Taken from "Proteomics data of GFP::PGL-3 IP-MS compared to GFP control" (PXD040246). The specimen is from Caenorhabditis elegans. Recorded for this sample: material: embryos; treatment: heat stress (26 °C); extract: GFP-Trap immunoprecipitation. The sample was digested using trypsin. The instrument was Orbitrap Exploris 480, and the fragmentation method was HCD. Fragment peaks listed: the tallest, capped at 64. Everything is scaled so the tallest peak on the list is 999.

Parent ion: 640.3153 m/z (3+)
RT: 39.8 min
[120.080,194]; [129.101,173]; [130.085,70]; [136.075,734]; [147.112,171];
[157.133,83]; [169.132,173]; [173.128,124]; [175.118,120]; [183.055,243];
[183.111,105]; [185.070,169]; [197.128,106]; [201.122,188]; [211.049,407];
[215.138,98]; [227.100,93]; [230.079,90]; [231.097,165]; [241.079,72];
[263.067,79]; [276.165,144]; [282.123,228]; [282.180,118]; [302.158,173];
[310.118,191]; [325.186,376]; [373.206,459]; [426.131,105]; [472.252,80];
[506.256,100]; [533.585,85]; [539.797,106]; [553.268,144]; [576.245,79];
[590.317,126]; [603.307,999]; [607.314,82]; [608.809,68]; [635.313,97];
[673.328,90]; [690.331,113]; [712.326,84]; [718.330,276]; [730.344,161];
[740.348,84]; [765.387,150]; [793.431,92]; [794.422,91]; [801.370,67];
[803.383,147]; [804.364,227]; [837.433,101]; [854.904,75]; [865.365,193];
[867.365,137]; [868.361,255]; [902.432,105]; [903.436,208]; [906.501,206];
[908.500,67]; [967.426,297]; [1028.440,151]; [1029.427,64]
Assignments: {"175.118": "y1 +R", "553.268": "y5", "690.331": "y6 +H", "608.809": "y11 2+", "673.328": "y12 2+ +E", "765.387": "y14 2+ +AI", "903.436": "y16 2+ +EM[Oxidation]", "215.138": "a2", "136.075": "Imm-Y"}
Likeliest peptide: LEM[Oxidation]AIEDLGQIHSYAGR
Match probability: 90%
Competing matches: none
Error: -0.7 ppm
Source protein: Protein MAK10 homolog (natc-1, O17003)
Position in protein: 510-526
Taxon: Caenorhabditis elegans
Stretches of unproven order: E2-M3, A4-I5, D7-I11, S13-G16